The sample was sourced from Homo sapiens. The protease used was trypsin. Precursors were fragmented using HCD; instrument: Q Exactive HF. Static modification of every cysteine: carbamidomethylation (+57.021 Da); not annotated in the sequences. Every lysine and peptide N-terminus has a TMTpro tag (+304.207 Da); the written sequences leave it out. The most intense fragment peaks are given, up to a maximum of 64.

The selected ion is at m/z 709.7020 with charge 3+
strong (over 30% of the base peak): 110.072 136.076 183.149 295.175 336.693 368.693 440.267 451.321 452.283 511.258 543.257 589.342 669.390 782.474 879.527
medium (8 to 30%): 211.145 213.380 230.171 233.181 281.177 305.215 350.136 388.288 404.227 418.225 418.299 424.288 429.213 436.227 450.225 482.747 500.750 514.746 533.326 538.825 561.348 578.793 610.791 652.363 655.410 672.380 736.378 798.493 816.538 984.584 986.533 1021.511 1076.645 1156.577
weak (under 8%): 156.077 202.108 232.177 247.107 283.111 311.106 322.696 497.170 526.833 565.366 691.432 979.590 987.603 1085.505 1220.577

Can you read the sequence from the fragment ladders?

A neutral mass of 2126.084 Da follows from the precursor at m/z 709.7020 with charge 3+.

Beginning at water plus a proton (19.018), read the y ions from the C-terminus:
y1 451.321: +432.303 = K(+304.21)
y 669.390: +218.069 = a mass that would fit A + M(+15.99), or M + S
y 782.474: +113.084 = L/I
y 879.527: +97.053 = P
MH+ minus the last y ion: 1247.56 = residues left unassigned

Starting from a proton (1.007), the b series reads from the N-terminus:
b1 452.283: +451.276 = F with the terminal +304.21
b2 589.342: +137.059 = H
b3 736.378: +147.036 = M(+15.99)
b 1085.505: +349.127 = a mass that would fit W + Y

Between the cleavages of b 1085.505 and y 879.527, by the precursor mass: 163.07 = Y

Putting the steps together: FHM(ox)[gap 349.127]YPL[gap 218.069]K. This is not a full sequence. Any L could be I.

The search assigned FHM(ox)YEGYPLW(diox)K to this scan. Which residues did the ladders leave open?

349.127: YEG, 349.127 by calculation
218.069: W(diox), 218.069 by calculation
Total: 2126.079 Da calculated, 2126.084 Da from the precursor.

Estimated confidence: strong, 90%
Fragment matches: imm H at 110.072, imm Y at 136.076, internal PL-CO at 183.149, internal PL at 211.145, internal M(ox)Y-CO at 283.111, b2++ at 295.175, intact tag at 305.215, internal M(ox)Y at 311.106, internal YEG at 350.136, b3++ at 368.693, a1 at 424.288, internal PLW(diox) at 429.213, y4++ at 440.267, b4++ at 450.225, y1 at 451.321, b1 at 452.283, internal M(ox)YEG at 497.170, b5++ at 514.746, b6++ at 543.257, a2 at 561.348, b2 at 589.342, y2-NH3 at 652.363, y2 at 669.390, b3-CH4SO at 672.380, b3 at 736.378, y3 at 782.474, y4 at 879.527, b6-CH4SO at 1021.511, b6 at 1085.505